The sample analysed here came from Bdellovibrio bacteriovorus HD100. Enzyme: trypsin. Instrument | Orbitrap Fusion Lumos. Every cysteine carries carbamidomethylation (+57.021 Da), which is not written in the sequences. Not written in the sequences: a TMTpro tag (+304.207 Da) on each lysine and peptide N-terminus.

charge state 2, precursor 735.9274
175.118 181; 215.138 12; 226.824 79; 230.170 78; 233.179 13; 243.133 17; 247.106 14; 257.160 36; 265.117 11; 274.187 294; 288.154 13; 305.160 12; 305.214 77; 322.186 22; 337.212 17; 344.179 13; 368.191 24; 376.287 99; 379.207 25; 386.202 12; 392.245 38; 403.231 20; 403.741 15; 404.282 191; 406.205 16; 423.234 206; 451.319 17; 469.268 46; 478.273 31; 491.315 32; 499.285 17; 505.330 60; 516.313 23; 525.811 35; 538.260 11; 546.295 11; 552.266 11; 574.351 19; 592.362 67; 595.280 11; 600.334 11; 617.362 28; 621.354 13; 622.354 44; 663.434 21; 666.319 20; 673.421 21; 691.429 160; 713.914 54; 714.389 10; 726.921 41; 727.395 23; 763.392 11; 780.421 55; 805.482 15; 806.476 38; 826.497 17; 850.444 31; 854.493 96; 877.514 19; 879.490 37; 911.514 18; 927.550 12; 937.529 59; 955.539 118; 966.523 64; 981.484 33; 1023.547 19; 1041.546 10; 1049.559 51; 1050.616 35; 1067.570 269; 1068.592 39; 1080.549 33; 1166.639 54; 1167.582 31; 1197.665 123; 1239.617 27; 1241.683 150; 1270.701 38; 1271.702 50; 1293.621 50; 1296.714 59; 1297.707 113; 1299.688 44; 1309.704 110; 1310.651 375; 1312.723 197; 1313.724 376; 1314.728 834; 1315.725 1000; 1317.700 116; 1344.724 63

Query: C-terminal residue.
Arginine, R.

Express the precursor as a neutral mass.
It is 1469.840 Da, since (m/z − 1.00728) × 2 gives that value.

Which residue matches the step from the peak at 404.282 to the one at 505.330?
The interval measures 101.048 and matches threonine (T), residue mass 101.048.

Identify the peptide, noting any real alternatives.
VTSVYTLEVR, very high, 99%

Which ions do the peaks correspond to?
175.118 [y1], 274.187 [y2], 403.231 [y3], 516.313 [y4], 617.362 [y5], 780.421 [y6], 879.490 [y7], 966.523 [y8], 1067.570 [y9], 404.282 [b1], 505.330 [b2], 592.362 [b3], 691.429 [b4], 854.493 [b5], 955.539 [b6], 1197.665 [b8], 257.160 [y2-NH3], 386.202 [y3-NH3], 499.285 [y4-NH3], 600.334 [y5-NH3], 763.392 [y6-NH3], 1049.559 [y9-H2O], 574.351 [b3-H2O], 673.421 [b4-H2O], 937.529 [b6-H2O], 1050.616 [b7-H2O], 376.287 [a1], 663.434 [a4], 826.497 [a5], 927.550 [a6], 726.921 [precursor-H2O²⁺], 288.154 [int(TSV)], 344.179 [int(TLE)], 305.214 [tag ion]
Likely interfering peptide: SVMLAAGDTFR (2+, m/z 736.40): 322.186 [y2], 423.234 [y3], 491.315 [b2], 538.260 [y4], 595.280 [y5], 622.354 [b3], 666.319 [y6], 806.476 [b5], 850.444 [y8], 877.514 [b6], 981.484 [y9], 1080.549 [y10]